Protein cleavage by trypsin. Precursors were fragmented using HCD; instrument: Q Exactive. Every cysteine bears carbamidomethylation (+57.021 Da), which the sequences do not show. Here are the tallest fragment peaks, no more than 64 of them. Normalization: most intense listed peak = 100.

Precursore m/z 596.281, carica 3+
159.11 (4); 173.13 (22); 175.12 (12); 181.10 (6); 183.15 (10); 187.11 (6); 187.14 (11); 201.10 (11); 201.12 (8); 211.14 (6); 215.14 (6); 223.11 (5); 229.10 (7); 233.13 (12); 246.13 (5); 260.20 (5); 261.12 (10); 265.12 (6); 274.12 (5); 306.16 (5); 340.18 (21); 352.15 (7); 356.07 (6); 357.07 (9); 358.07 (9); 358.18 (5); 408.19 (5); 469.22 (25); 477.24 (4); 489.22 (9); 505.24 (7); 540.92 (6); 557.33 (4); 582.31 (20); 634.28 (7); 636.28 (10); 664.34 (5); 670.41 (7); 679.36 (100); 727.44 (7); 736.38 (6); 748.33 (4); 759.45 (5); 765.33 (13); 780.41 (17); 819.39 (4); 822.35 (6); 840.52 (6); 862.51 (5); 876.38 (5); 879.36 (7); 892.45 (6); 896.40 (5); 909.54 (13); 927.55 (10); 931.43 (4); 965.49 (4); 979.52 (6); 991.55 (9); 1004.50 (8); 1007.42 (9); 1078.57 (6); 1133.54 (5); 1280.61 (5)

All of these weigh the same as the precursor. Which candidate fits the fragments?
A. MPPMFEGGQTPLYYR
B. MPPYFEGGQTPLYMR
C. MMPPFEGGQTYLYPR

B, namely MPPYFEGGQTPLYMR.

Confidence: 99%
Interpreted peaks: y1 = 175.12 | internal PL-CO = 183.15 | a2 = 201.10 | internal PL = 211.14 | b2 = 229.10 | internal PY-CO = 233.13 | internal PY = 261.12 | y2 = 306.16 | y5++ = 340.18 | internal PPY = 358.18 | internal PYF = 408.19 | y3 = 469.22 | b4 = 489.22 | internal PPYF = 505.24 | y4 = 582.31 | internal PPYFE = 634.28 | b5 = 636.28 | y5 = 679.36 | b6 = 765.33 | y6 = 780.41 | y14-H2O++ = 819.39 | b7 = 822.35 | b8 = 879.36 | y8 = 965.49 | y9-H2O = 1004.50 | b9 = 1007.42 | y10-H2O = 1133.54 | y11-H2O = 1280.61